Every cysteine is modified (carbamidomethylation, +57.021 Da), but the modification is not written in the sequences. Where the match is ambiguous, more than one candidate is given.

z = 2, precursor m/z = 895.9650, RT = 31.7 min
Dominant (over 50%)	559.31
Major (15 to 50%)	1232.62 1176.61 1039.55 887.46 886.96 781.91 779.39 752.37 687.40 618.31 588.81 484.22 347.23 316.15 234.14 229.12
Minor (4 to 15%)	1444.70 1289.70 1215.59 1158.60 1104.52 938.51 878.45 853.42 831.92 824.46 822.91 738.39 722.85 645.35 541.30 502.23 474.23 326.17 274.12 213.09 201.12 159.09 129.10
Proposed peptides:
#1 VESWIHTNHKPDISK, probability 99%
Chemical formula: C80H123N23O24 | Precursor error: +2.4 ppm | Backbone bonds with an ion: 12 of 14 | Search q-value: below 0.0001 | Protein's organism: Sulfurospirillum multivorans | Neutral mass: 1789.915 Da | Residues the ladder does not order: V1-E2, P11-D12
Fragment assignments:
y1-H2O+: 129.10
immonium W: 159.09
a2+: 201.12
int PD: 213.09
b2+: 229.12
y2+: 234.14
int SW: 274.12
b3+: 316.15
int PDI: 326.17
y3+: 347.23
a4+: 474.23
b4-H2O+: 484.22
b4+: 502.23
y5-H2O+: 541.30
y5+: 559.31
y10++: 588.81
y11++: 645.35
y6+: 687.40
b12++: 722.85
y12++: 738.39
b6+: 752.37
b13++: 779.39
y13++: 781.91
b14++: 822.91
y7+: 824.46
b7+: 853.42
prec-H2O++: 886.96
prec-NH3++: 887.46
y8+: 938.51
y9+: 1039.55
b9+: 1104.52
y10-H2O+: 1158.60
y10+: 1176.61
b10-NH3+: 1215.59
b10+: 1232.62
y11+: 1289.70
b12+: 1444.70

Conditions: Species in the dataset: Sulfurospirillum multivorans and Sulfurospirillum cavolei NBRC 109482. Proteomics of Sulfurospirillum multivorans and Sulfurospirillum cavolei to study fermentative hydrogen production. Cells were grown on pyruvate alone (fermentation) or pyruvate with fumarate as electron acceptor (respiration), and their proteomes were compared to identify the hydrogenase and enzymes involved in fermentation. Recorded for this sample: material: cells; extract: crude extract, short SDS gel cleanup. Protease: trypsin. The mass spectrometer used was Orbitrap Fusion, with HCD as the fragmentation method.